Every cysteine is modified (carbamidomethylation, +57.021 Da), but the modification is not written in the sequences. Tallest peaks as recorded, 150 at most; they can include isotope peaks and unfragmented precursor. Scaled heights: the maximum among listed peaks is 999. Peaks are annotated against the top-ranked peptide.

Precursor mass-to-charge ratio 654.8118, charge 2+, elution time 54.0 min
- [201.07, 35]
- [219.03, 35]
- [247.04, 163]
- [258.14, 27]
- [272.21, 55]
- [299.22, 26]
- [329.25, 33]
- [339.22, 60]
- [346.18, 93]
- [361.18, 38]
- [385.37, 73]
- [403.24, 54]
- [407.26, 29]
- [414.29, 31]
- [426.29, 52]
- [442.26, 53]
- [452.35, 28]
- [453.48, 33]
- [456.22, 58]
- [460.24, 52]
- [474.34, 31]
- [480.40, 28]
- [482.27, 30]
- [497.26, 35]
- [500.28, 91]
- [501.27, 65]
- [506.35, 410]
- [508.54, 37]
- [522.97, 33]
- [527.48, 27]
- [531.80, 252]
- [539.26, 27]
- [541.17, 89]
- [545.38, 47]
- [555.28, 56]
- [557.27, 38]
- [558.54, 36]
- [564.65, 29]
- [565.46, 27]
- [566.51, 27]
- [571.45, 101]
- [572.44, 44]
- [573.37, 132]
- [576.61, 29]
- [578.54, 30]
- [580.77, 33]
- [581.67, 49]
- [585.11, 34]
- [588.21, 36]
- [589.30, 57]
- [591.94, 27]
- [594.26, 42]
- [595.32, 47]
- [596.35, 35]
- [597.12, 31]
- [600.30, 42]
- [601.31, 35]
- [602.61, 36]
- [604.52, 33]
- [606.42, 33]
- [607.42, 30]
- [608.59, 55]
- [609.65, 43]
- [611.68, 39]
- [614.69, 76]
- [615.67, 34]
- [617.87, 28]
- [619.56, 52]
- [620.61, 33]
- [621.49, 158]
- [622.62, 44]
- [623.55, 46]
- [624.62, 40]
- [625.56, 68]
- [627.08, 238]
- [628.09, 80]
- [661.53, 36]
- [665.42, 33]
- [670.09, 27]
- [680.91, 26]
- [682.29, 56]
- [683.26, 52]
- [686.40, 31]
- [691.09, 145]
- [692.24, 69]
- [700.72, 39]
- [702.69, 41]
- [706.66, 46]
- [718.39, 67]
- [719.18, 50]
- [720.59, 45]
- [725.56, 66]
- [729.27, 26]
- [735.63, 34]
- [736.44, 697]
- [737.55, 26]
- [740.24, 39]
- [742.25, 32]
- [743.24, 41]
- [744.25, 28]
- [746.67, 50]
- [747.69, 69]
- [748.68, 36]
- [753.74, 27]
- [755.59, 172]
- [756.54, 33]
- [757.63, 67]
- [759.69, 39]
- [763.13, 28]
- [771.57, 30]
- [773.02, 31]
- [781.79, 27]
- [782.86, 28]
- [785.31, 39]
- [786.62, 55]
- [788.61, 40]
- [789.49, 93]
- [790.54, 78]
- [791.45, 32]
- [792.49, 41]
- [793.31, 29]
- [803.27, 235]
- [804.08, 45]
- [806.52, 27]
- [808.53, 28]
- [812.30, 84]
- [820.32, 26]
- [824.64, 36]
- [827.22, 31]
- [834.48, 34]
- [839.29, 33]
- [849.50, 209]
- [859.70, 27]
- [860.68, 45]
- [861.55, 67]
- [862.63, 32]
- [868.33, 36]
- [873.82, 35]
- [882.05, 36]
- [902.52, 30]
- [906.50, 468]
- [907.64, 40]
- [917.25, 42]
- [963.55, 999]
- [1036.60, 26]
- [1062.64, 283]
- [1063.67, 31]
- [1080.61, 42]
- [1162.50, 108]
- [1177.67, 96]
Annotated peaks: 963.55 (y9+); 736.44 (y6+); 906.50 (y8+); 506.35 (y4+); 1062.64 (y10+); 531.80 (y10++); 803.27 (b8+); 849.50 (y7+); 247.04 (b2+); 621.49 (y5+); 573.37 (b6+); 1162.50 (b11+); 1177.67 (y11+); 346.18 (b3+); 718.39 (y6-H2O+); 555.28 (b6-H2O+); 403.24 (b4+); 442.26 (b5-H2O+); 460.24 (b5+); 804.08 (b8+ isotope); 622.62 (y5+ isotope); 907.64 (y8+ isotope); 1063.67 (y10+ isotope); 737.55 (y6+ isotope)
Candidates: {"MDVGGLS[Formyl]DPYVK": "90%"}
PTMs: formylation on S7
Calculated monoisotopic mass: 1307.6068 Da
Precursor mass error: +1.8 ppm
Intensity explained: 46%
Bonds covered: 9 of 11

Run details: Species in the dataset: Mus musculus and Rattus norvegicus. The sample: material: brain membrane fraction; treatment: affinity purification with anti-XKR6; method: Orbitrap Elite, CID top10. Protease: trypsin. Ions fragmented via CID. Fragment m/z values are accurate only to about 0.5.